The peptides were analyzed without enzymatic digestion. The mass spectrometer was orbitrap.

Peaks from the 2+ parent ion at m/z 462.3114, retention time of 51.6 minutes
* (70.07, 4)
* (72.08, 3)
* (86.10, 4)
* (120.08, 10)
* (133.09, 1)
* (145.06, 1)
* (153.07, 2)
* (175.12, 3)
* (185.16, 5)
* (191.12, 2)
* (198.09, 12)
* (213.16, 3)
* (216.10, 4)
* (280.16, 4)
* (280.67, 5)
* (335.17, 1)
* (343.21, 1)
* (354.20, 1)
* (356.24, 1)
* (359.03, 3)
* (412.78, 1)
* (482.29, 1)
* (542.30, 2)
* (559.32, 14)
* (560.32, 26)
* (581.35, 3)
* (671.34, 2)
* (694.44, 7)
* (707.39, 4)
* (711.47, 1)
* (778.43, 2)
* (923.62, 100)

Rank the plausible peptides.
VIIVRAPR, secure

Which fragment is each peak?
175.12 y1
343.21 y3
711.47 y6
356.24 y6^2
412.78 y7^2
213.16 b2
482.29 y4-NH3
581.35 y5-NH3
694.44 y6-NH3
185.16 a2
923.62 p
70.07 P immonium
72.08 V immonium
86.10 L/I immonium

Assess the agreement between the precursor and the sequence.
Using the theoretical m/z of 462.3111, one obtains an error of +0.7 ppm.